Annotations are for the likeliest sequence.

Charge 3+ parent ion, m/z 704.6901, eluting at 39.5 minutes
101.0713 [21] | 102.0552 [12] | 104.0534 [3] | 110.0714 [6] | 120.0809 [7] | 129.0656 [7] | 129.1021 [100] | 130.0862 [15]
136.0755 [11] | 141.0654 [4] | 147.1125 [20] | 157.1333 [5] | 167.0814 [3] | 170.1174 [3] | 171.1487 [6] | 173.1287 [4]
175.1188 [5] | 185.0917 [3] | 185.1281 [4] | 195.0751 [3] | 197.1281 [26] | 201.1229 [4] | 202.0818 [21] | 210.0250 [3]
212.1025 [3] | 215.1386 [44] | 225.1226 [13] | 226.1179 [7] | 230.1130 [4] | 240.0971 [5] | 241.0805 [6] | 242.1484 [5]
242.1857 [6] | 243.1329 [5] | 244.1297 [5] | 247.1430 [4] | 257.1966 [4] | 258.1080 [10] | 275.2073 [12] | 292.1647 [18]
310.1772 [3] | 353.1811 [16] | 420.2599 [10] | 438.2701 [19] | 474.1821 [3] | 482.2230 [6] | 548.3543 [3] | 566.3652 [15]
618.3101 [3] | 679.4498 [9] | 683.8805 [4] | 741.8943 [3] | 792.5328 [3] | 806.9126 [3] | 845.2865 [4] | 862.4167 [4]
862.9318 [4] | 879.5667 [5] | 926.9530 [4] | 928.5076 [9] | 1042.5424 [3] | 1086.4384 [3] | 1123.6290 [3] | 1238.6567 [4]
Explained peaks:
147.1125 y1 +K
275.2073 y2 +K
438.2701 y3 +Y
566.3652 y4 +K
679.4498 y5 +I
792.5328 y6 +L
879.5667 y7 +S
1123.6290 y9 +DE
1238.6567 y10 +D
683.8805 y11^2 +K
806.9126 y13^2 +MD
243.1329 b2 +EL
129.1021 y1-H2O
130.0862 y1-NH3
257.1966 y2-H2O
420.2599 y3-H2O
548.3543 y4-H2O
926.9530 y15-NH3^2
225.1226 b2-H2O
353.1811 b3-H2O
482.2230 b4-H2O
1086.4384 b9-H2O
102.0552 a1
215.1386 a2
173.1287 int(SL-CO)
201.1229 int(SL)
230.1130 int(QE-CO)
240.0971 int(QE-H2O)
242.1484 int(LQ)
242.1857 int(IK)
244.1297 int(DK)
258.1080 int(QE)
292.1647 int(KY)
474.1821 int(DKDD)
101.0713 imm(Q)
104.0534 imm(M)
136.0755 imm(Y)
Possible sequences:
1. ELQEMDKDDESLIKYKK 0.99
Elemental formula: C91H150N22O33S
Monoisotopic mass: 2111.0456 Da
Matched intensity: 73%
Backbone bonds with an ion: 12 of 16
From protein: Rho GDP-dissociation inhibitor 2 (ARHGDIB, P52566)
Protein positions: 34-50
Observed mass: 2111.048 Da
Order not shown by the fragments: E1-L2, Q3-E4, M5-D6, D9-E10

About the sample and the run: The sample derives from Homo sapiens. Conditions of this sample: material: peripheral blood mononuclear cells; treatment: inflammatory stimulation plus dexamethasone; extract: cytoplasmic proteins. Enzyme used for proteolysis: trypsin. Note that fragmentation was by HCD.